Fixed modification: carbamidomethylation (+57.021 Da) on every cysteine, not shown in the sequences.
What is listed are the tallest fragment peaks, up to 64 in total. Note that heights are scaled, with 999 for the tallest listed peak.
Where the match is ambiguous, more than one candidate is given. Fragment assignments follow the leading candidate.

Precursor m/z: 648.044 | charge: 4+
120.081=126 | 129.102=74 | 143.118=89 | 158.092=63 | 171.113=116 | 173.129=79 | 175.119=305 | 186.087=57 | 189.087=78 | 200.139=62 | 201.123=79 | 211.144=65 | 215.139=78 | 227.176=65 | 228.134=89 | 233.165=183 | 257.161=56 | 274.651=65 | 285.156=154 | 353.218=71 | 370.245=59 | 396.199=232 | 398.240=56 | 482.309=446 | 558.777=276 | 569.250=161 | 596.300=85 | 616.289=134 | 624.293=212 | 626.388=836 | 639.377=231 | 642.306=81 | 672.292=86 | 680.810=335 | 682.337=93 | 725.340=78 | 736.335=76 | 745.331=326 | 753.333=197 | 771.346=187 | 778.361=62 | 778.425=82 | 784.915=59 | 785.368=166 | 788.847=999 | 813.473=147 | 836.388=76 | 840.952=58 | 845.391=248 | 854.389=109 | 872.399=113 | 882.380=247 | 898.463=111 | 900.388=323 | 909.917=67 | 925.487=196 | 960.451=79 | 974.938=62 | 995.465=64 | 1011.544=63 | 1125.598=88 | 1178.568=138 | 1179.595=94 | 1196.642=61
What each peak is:
| m/z | ion |
|---|---|
| 788.847 | y12²⁺ |
| 680.810 | y10²⁺ |
| 745.331 | y11²⁺ |
| 900.388 | b7 |
| 175.119 | y1 |
| 558.777 | y8²⁺ |
| 845.391 | y13²⁺ |
| 882.380 | b7-H2O |
| 396.199 | b3-H2O |
| 624.293 | b5-H2O |
| 753.333 | b6-H2O |
| 771.346 | b6 |
| 569.250 | y4 |
| 616.289 | y9²⁺ |
| 120.081 | imm F |
| 872.399 | a7 |
| 682.337 | y5 |
| 672.292 | y10-NH3²⁺ |
| 642.306 | b5 |
| 173.129 | int LS-CO |
| 201.123 | int LS |
| 960.451 | y7 |
| 836.388 | y13-H2O²⁺ |
| 909.917 | y14²⁺ |
| 995.465 | b8-H2O |
| 158.092 | y1-NH3 |
Likeliest peptide: EQRPMEELSEEDRFMLCFSR [confident]
Modifications: only the fixed ones; Formula: C108H169N31O37S3; Share of listed intensity explained: 53%; Precursor neutral mass: 2588.147 Da

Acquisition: Taxon: Homo sapiens. The sample: clinical group: histologically normal; time: adult; material: monocytes; extract: basic reversed-phase peptide fractionation; method: basic reversed-phase fractionation, LTQ Orbitrap Elite; fraction: 06. Proteolysis: trypsin. Note that fragmentation was by HCD.